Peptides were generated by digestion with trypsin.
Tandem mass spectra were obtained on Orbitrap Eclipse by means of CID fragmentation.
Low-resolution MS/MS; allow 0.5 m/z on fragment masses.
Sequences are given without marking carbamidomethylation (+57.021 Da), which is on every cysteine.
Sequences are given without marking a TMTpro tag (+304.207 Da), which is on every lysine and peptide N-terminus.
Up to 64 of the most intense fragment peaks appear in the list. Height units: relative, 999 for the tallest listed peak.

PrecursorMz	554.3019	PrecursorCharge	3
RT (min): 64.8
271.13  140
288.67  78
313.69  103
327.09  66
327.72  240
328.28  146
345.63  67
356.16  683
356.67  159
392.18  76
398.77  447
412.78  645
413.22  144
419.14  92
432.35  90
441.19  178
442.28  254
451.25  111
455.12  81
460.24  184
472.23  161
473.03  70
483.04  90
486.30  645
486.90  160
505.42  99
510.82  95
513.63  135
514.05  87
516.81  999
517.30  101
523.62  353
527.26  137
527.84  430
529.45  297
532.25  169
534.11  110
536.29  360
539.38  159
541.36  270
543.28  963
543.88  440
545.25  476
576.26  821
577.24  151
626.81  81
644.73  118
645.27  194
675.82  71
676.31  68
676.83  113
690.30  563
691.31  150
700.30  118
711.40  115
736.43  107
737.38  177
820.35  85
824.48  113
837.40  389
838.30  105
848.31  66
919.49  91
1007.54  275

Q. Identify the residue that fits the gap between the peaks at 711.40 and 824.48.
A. For a gap of 113.08, the match is leucine or isoleucine (L/I), with residue mass 113.08.

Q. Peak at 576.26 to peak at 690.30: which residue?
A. The residue mass of asparagine (N) is 114.04, which matches the gap of 114.04.

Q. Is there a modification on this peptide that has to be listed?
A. No modification to report.

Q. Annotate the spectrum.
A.
y3 +GCR: 392.18
y5 +PS: 576.26
y5^2+: 288.67
y6 +N: 690.30
y6^2+: 345.63
y7 +F: 837.40
y7^2+: 419.14
y9 +GL: 1007.54
b1 +H: 442.28
b2 +V: 541.36
b3^2+ +I: 327.72
b4 +G: 711.40
b4^2+: 356.16
b5 +L: 824.48
b5^2+: 412.78
b6^2+ +F: 486.30
b7^2+ +N: 543.28
y7-NH3: 820.35
y5 M+1: 577.24
y6 M+1: 691.31
y7 M+1: 838.30

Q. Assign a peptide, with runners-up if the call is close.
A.
1. HVIGLFNPSGCR | firm

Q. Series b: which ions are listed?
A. b1, b2, b3, b4, b5, b6 and b7.

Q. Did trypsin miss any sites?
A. The peptide contains none.